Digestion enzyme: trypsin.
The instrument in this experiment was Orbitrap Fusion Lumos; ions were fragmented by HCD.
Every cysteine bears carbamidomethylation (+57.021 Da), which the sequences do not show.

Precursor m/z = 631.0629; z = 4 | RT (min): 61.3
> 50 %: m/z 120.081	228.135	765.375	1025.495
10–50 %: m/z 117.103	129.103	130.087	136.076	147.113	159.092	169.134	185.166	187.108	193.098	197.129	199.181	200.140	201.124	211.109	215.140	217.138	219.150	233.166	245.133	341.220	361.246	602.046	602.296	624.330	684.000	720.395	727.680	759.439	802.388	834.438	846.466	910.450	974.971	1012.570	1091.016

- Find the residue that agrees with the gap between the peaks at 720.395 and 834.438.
  Peak-to-peak difference 114.043; matches asparagine (N), residue mass 114.043.

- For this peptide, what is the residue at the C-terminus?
  Lysine, written K.

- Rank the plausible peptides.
  VQLMTEDEAKEYHINPFDLTK, 0.99

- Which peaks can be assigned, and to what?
  imm. F = 120.081 | y1-H2O = 129.103 | y1-NH3 = 130.087 | imm. Y = 136.076 | y1 = 147.113 | int LT-H2O = 197.129 | a2 = 200.140 | b2-NH3 = 211.109 | int LT = 215.140 | int LM-CO = 217.138 | b2 = 228.135 | int LM = 245.133 | b3 = 341.220 | y3 = 361.246 | y10^2 = 624.330 | y17^3 = 684.000 | y6 = 720.395 | y18^3 = 727.680 | y19^3 = 765.375 | y7 = 834.438 | y15^2 = 910.450 | y16^2 = 974.971 | y17^2 = 1025.495 | y18^2 = 1091.016